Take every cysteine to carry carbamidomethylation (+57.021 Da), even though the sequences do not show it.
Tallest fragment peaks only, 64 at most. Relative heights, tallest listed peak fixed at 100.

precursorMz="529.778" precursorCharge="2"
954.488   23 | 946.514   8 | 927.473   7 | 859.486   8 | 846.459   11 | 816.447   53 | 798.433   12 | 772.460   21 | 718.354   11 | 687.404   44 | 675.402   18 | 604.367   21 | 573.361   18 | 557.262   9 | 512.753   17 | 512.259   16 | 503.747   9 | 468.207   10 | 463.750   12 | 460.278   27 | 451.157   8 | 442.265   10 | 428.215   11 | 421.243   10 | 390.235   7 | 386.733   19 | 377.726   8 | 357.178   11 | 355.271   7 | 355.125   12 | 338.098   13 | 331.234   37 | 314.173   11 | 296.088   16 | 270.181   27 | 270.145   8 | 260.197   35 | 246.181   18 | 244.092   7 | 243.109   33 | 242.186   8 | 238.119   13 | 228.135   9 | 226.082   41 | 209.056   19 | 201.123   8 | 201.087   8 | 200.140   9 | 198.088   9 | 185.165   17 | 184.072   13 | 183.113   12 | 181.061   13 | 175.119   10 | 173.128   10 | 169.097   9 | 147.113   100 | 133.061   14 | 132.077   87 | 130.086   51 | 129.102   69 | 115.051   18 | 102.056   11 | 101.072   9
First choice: NQENLEAIK, near certain, 99%
Chemical formula: C44H75N13O17; Theoretical neutral mass: 1057.5404 Da; Explained intensity: 53%; Bond coverage: 7 of 8; Neutral mass: 1057.541 Da
Interpreted peaks: 147.113 y1 | 129.102 y1-H2O | 816.447 y7 | 130.086 y1-NH3 | 687.404 y6 | 226.082 b2-NH3 | 331.234 y3 | 260.197 y2 | 243.109 b2 | 460.278 y4 | 573.361 y5 | 355.125 b3-NH3 | 798.433 y7-H2O | 463.750 y8-H2O^2 | 428.215 NLEA internal | 102.056 immonium E | 314.173 LEA internal | 357.178 ENL internal | 442.265 y4-H2O | 228.135 NL internal | 200.140 NL-CO internal | 101.072 immonium Q | 201.087 EA internal | 242.186 y2-H2O | 927.473 y8-NH3 | 244.092 EN internal

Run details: Peptides were produced with trypsin as the protease. Instrument: Q Exactive HF; fragmentation: HCD.